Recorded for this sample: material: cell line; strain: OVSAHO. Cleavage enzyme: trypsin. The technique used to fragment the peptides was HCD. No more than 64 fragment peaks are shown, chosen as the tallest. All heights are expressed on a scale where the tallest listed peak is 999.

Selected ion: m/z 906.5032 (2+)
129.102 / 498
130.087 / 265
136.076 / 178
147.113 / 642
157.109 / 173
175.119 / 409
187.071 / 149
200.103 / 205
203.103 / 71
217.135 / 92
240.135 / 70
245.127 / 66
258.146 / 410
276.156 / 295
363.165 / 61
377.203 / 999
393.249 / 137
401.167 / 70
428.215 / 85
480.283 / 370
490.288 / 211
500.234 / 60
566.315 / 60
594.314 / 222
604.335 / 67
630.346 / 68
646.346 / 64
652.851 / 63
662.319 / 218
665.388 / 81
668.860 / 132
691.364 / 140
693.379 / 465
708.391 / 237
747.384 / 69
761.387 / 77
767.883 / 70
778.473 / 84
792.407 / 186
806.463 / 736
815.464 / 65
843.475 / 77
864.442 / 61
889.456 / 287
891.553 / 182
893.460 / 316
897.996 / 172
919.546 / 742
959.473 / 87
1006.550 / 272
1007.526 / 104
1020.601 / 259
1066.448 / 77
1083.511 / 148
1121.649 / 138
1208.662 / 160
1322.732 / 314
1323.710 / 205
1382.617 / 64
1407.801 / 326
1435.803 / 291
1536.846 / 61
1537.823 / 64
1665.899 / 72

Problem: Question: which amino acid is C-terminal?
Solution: Lysine, i.e. K.

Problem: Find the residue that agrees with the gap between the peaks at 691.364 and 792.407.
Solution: A residue mass of 101.048, that of threonine (T), matches the observed gap of 101.043.

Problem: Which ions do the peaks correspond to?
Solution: 147.11 y1; 276.16 y2; 377.20 y3; 490.29 y4; 604.34 y5; 691.36 y6; 792.41 y7; 893.46 y8; 1006.55 y9; 594.31 b5; 693.38 b6; 806.46 b7; 919.55 b8; 1020.60 b9; 1121.65 b10; 1208.66 b11; 1322.73 b12; 1435.80 b13; 1536.85 b14; 1665.90 b15; 129.10 y1-H2O; 130.09 y1-NH3; 258.15 y2-H2O; 652.85 b12-H2O 2+; 566.32 a5; 665.39 a6; 778.47 a7; 891.55 a8; 1407.80 a13; 898.00 precursor-NH3 2+; 203.10 internal TT

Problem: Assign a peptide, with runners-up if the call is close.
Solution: RHSNVVILTTSNITEK - firm